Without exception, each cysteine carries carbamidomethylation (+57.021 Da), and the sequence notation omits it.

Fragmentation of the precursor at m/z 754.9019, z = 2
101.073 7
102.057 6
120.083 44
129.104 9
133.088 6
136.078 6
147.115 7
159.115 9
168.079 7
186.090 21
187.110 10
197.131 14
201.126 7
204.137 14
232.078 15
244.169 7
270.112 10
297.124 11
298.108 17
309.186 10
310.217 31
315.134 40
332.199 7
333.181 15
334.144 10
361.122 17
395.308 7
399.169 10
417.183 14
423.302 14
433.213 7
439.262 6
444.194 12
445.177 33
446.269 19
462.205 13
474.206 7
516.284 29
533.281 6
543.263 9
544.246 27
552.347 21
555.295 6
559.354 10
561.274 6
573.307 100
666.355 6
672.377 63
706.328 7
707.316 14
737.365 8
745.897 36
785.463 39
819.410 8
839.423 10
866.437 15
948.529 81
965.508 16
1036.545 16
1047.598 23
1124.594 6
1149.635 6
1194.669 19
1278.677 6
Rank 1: QGEFVYIVGPSGAGK (0.99)
Modified residues: none
Molecular formula: C69H105N17O21
Theoretical neutral mass: 1507.7671 Da
Precursor error: +14.7 ppm
Bonds covered: 11 of 14
Protein match: Cell division ATP-binding protein FtsE (ftsE, A0A1D2LB10)
Location: 27-41
Organism: Brochothrix thermosphacta
Measured neutral mass: 1507.789 Da
Order taken from the database: Q1-G2, P10-S11, G12-A13
Peak labels:
ion	m/z
y7	573.307
y10	948.529
y8	672.377
F immonium	120.083
b3	315.134
y9	785.463
precursor-H2O^2	745.897
b4-NH3	445.177
y6	516.284
b5-NH3	544.246
y11	1047.598
b2	186.090
y12	1194.669
b3-NH3	298.108
b6-NH3	707.316
y2	204.137
b4	462.205
b4-H2O	444.194
b3-H2O	297.124
int. GEF	334.144
y2-NH3	187.110
y1-H2O	129.104
b5-H2O	543.263
b7-H2O	819.410
y4	332.199
y1	147.115
int. GEFV	433.213
a1	101.073
b2-H2O	168.079
b6-H2O	706.328
Y immonium	136.078
b5	561.274
y7-H2O	555.295
E immonium	102.057
a5	533.281
Likely also present: ACELAVEAGTDFVK, charge 2, m/z 755.37; its peaks: b2 232.078, b3 361.122, b4 474.206, y6 666.355, y8 866.437, y9 965.508, y10 1036.545, y11 1149.635, y12 1278.677

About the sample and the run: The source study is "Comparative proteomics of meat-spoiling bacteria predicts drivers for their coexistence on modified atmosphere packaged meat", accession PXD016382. Recorded for this sample: material: bacterial cells; medium: meat simulation medium; time: exponential growth phase. Proteins were subjected to digestion with trypsin. How were the spectra acquired? On Q Exactive HF-X, using HCD.